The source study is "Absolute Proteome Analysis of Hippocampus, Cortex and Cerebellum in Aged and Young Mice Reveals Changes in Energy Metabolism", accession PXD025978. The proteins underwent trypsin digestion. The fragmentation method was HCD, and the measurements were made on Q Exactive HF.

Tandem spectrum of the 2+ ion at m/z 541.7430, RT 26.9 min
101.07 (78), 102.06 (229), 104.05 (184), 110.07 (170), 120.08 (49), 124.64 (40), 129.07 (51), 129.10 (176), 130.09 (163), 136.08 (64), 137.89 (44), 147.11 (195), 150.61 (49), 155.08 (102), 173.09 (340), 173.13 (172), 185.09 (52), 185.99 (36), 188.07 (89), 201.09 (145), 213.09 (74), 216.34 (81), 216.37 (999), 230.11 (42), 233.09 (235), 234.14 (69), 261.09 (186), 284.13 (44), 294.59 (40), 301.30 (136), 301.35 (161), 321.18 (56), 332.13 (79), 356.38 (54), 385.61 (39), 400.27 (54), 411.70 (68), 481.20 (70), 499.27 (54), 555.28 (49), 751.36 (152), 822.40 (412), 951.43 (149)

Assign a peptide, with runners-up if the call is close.
MEACMDRVK (probable, 95%)

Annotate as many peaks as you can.
y7 at 822.40, a2 at 233.09, immonium E at 102.06, y1 at 147.11, b2 at 261.09, immonium M at 104.05, y1-H2O at 129.10, y1-NH3 at 130.09, y6 at 751.36, y8 at 951.43, b3 at 332.13, y7++ at 411.70